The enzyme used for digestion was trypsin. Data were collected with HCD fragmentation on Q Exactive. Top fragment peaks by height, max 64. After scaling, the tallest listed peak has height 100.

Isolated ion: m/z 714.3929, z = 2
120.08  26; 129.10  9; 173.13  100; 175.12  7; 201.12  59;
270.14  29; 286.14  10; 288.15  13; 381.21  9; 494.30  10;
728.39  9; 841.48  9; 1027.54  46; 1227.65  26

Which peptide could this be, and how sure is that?
#1 SLSIGELSFLFSK (prob. 0.99)

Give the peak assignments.
a2+ at 173.13; b2+ at 201.12; y9+ at 1027.54; b3-H2O+ at 270.14; imm(F) at 120.08; y11+ at 1227.65; b3+ at 288.15; y4+ at 494.30; y1-H2O+ at 129.10; y7+ at 841.48; y3+ at 381.21; y6+ at 728.39

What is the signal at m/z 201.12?
m/z 201.12 is assigned as b2+, that is, the first 2 residues (SL), charge 1+.

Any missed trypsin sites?
None were missed.